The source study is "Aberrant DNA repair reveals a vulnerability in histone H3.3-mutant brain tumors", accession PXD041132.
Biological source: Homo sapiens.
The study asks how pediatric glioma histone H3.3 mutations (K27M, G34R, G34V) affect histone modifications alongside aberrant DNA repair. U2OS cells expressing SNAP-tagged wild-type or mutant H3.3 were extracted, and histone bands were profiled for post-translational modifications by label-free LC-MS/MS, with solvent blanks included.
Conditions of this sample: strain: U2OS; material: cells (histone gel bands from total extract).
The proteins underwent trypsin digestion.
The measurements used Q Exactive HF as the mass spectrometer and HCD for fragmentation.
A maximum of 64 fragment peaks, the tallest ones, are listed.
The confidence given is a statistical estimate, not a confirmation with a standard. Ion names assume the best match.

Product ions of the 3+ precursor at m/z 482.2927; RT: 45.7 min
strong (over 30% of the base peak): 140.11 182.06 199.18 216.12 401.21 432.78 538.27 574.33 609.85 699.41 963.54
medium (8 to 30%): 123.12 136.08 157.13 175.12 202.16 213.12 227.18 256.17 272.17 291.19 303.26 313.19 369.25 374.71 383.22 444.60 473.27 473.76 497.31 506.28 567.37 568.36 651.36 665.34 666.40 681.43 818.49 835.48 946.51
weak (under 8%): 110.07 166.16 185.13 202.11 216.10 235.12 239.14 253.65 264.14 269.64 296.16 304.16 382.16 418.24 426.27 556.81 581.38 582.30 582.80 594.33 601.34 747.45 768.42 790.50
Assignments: {"175.12": "y1 +R", "304.16": "y2 +E", "401.21": "y3 +P", "538.27": "y4 +H", "269.64": "y4(2+)", "651.36": "y5 +I", "835.48": "y6 +K(prop)", "418.24": "y6(2+)", "963.54": "y7 +Q", "574.33": "y8(2+) +K(prop)", "383.22": "y8(3+)", "609.85": "y9(2+) +A", "666.40": "y10(2+) +L", "444.60": "y10(3+)", "227.18": "b2 +IL", "946.51": "y7-NH3", "473.27": "y7-H2O(2+)", "473.76": "y7-NH3(2+)", "601.34": "y9-NH3(2+)", "199.18": "a2", "157.13": "LA-CO internal", "185.13": "LA internal", "235.12": "HP internal", "256.17": "AK(prop) internal", "313.19": "K(prop)Q internal", "369.25": "LAK(prop) internal", "426.27": "QK(prop)I internal", "497.31": "K(prop)QK(prop) internal", "110.07": "imm. H"}
Matches:
- ILAK(prop)QK(prop)IHPER [90%]
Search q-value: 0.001
Source protein: N-lysine methyltransferase SMYD2 (SMYD2, Q9NRG4)
Observed mass: 1443.856 Da
Order not shown by the fragments: none